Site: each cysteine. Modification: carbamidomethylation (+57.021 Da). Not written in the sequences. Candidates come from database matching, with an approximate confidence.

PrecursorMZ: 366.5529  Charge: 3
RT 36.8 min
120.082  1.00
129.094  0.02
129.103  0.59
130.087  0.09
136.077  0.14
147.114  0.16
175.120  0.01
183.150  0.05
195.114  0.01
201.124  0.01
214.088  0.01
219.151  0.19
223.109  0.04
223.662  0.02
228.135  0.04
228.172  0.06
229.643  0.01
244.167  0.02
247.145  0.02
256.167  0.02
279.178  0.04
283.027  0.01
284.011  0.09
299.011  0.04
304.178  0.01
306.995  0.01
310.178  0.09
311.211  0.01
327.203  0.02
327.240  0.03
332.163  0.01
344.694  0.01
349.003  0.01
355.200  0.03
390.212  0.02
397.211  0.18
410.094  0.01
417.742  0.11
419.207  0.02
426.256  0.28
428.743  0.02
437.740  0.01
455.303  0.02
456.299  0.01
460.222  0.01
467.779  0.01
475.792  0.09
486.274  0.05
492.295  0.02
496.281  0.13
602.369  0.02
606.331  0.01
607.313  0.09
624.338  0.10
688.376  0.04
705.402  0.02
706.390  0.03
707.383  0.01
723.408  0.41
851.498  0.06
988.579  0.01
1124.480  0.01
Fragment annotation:
m/z 147.114: y1 +K
m/z 310.178: y2 +Y
m/z 624.338: y4 +KW
m/z 723.408: y5 +V
m/z 851.498: y6 +K
m/z 426.256: y6++
m/z 475.792: y7++ +V
m/z 247.145: b2 +FV
m/z 130.087: y1-NH3
m/z 606.331: y4-H2O
m/z 607.313: y4-NH3
m/z 706.390: y5-NH3
m/z 417.742: y6-NH3++
m/z 456.299: b4-H2O
m/z 219.151: a2
m/z 120.082: Imm-F
m/z 136.077: Imm-Y
ID: FVKVKWYK
P(correct): 90%
PTMs: none | Formula: C57H84N12O10 | Monoisotopic mass: 1096.6433 Da | Precursor mass error: -5.9 ppm | Intensity explained: 60%

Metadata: Organism of origin: Homo sapiens. Fragment ions were generated by HCD.